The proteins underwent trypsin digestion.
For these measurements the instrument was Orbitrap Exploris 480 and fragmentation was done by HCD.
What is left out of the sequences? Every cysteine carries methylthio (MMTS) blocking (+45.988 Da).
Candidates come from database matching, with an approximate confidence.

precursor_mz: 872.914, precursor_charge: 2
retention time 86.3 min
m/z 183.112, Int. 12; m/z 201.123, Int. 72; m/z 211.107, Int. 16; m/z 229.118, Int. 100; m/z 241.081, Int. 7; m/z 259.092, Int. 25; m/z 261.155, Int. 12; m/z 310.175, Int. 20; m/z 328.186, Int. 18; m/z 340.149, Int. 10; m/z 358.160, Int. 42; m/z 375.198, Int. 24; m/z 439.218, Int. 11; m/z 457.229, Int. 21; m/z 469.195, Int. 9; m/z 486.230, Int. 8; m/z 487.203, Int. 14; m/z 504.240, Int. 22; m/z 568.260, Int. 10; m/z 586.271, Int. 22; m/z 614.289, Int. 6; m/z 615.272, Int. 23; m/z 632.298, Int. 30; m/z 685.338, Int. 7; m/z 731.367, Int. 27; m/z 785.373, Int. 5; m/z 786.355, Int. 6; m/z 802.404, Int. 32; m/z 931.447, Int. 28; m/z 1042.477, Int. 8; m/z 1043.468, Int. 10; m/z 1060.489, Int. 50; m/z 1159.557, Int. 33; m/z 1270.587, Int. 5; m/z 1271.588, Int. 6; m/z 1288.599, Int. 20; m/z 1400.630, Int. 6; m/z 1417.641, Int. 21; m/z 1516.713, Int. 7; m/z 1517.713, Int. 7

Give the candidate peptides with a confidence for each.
{"EVVEEVEEAVQENGGK": "secure, 99%"}

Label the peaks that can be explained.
{"201.123": "a2", "211.107": "b2-18", "229.118": "b2", "241.081": "EE-18 internal", "259.092": "EE internal", "261.155": "y3", "310.175": "b3-18", "328.186": "b3", "340.149": "VEE-18 internal", "358.160": "VEE internal", "375.198": "y4", "439.218": "b4-18", "457.229": "b4", "486.230": "y5-18", "487.203": "EEVE internal", "504.240": "y5", "568.260": "b5-18", "586.271": "b5", "614.289": "y6-18", "615.272": "y6-17", "632.298": "y6", "685.338": "b6", "731.367": "y7", "785.373": "y8-17", "802.404": "y8", "931.447": "y9", "1042.477": "y10-18", "1043.468": "y10-17", "1060.489": "y10", "1159.557": "y11", "1270.587": "y12-18", "1271.588": "y12-18 13C", "1288.599": "y12", "1417.641": "y13", "1516.713": "y14", "1517.713": "y14 13C"}